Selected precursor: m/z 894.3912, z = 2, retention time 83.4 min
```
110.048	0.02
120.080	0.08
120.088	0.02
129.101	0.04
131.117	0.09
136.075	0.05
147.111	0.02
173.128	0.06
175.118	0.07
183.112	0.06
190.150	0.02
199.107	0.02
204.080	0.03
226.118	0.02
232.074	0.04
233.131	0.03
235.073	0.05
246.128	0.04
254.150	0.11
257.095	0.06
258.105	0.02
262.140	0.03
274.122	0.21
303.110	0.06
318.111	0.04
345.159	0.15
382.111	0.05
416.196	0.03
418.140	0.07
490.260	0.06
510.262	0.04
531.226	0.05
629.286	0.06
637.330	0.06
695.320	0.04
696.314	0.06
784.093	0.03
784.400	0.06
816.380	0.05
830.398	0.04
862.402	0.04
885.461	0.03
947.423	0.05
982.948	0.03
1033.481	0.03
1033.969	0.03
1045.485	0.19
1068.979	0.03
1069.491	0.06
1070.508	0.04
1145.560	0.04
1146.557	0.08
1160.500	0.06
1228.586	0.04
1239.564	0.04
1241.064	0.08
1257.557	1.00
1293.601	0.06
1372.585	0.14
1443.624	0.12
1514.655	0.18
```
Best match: LC[Carbamidomethyl]AADPDC[Carbamidomethyl]TFFSLDR
Confidence: secure
PTMs: carbamidomethylation on C2 and carbamidomethylation on C8 | Calculated monoisotopic mass: 1786.7655 Da | Precursor error: +1.3 ppm | Share of listed intensity explained: 62% | Species: Toxoplasma gondii | Neutral mass: 1786.768 Da
Interpreted peaks: y1 175.118; y4 490.260; y5 637.330; y6 784.400; y8 1045.485; y9 1160.500; y10 1257.557; y10++ 629.286; y11 1372.585; y12 1443.624; y13 1514.655; b2 274.122; b3 345.159; b4 416.196; b5 531.226; a2 246.128; int. C[Carbamidomethyl]A-CO 204.080; int. C[Carbamidomethyl]A 232.074; int. C[Carbamidomethyl]AA 303.110; int. C[Carbamidomethyl]AAD 418.140; imm(F) 120.080

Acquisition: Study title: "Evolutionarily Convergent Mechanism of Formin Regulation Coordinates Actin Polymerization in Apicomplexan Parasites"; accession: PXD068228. The sample was taken from Toxoplasma gondii ME49. Recorded for this sample: strain: ME49; extract: in-gel tryptic digest. The digesting enzyme was trypsin. Measurements were performed with Orbitrap Eclipse as the instrument.